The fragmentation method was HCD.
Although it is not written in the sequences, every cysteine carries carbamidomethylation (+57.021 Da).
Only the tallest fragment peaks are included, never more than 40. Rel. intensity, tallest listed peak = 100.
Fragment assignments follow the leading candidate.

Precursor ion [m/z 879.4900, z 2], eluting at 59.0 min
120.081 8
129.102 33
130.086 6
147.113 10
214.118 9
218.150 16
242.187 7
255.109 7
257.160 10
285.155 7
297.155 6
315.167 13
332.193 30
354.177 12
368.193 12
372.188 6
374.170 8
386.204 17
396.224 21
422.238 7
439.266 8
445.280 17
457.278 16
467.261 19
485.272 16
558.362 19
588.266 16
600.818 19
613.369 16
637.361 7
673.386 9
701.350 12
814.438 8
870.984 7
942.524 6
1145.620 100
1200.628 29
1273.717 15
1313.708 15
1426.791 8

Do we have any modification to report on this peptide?
The answer is no.

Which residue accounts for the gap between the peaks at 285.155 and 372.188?
The gap is 87.033, which matches serine (S), residue mass 87.032.

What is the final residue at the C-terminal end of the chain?
Lysine [K].

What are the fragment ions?
120.081: imm. F, 129.102: a2, 130.086: y1-NH3, 147.113: y1, 214.118: b3, 218.150: y2, 242.187: LK internal, 257.160: a4, 285.155: b4, 315.167: y3-NH3, 332.193: y3, 354.177: b5-H2O, 372.188: b5, 374.170: PEF internal, 445.280: y4, 457.278: a6, 467.261: b6-H2O, 485.272: b6, 558.362: y5, 588.266: PEFVD internal, 600.818: b12^2, 613.369: b7, 637.361: y11^2, 673.386: y6, 701.350: PEFVDI internal, 870.984: prec-NH3^2, 1145.620: y10, 1200.628: b12, 1273.717: y11, 1313.708: b13, 1426.791: b14

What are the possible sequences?
VGGASLKPEFVDIINAK (prob. 99%)

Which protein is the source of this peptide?
Triosephosphate isomerase (TPI1, P60174), residues 232 to 248.

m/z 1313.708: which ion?
m/z 1313.708 is labelled b13, which refers to the first 13 residues (VGGASLKPEFVDI), charge 1+.